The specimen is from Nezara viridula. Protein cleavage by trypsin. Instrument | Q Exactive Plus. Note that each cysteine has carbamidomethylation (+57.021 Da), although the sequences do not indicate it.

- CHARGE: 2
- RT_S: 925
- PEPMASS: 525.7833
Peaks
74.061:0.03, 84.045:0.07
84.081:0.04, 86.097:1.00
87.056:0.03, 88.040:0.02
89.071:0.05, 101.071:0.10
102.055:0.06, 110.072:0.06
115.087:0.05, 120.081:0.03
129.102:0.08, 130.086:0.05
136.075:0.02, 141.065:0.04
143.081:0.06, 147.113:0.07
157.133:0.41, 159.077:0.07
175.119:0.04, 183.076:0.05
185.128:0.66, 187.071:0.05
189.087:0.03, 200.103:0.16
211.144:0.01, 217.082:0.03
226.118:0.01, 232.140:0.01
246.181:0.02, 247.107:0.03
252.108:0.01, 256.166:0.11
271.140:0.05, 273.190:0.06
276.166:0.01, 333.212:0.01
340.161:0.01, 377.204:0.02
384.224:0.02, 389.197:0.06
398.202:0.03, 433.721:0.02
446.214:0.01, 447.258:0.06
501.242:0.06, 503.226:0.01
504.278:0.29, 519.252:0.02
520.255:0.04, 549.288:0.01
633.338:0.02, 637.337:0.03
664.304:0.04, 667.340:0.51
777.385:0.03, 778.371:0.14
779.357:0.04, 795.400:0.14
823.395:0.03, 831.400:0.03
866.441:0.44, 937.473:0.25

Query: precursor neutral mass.
1049.552 Da = 2 × (m/z − 1.00728).

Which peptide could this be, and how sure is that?
IAAQYGGGSVK 99%

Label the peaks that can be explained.
84.045 (Imm-Q-NH3), 84.081 (Imm-K-NH3), 86.097 (Imm-L/I), 101.071 (Imm-Q), 115.087 (int. AA-CO), 129.102 (y1-H2O), 130.086 (y1-NH3), 136.075 (Imm-Y), 143.081 (int. AA), 147.113 (y1), 157.133 (a2), 185.128 (b2), 200.103 (int. AQ), 246.181 (y2), 256.166 (b3), 271.140 (int. AAQ), 333.212 (y3), 384.224 (b4), 389.197 (y8-H2O++), 398.202 (y8++), 433.721 (y9++), 447.258 (y5), 504.278 (y6), 667.340 (y7), 777.385 (y8-H2O), 778.371 (y8-NH3), 795.400 (y8), 866.441 (y9), 937.473 (y10)

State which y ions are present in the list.
y1, y2, y3, y5, y6, y7, y8, y9 and y10.

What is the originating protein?
Elongation factor 1-gamma (NEZAVI_LOCUS11495, A0A9P0MRW8), residues 16 to 26.

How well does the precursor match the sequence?
Calculation gives m/z 525.7826, hence an error of +1.4 ppm.

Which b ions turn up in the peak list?
b2, b3 and b4.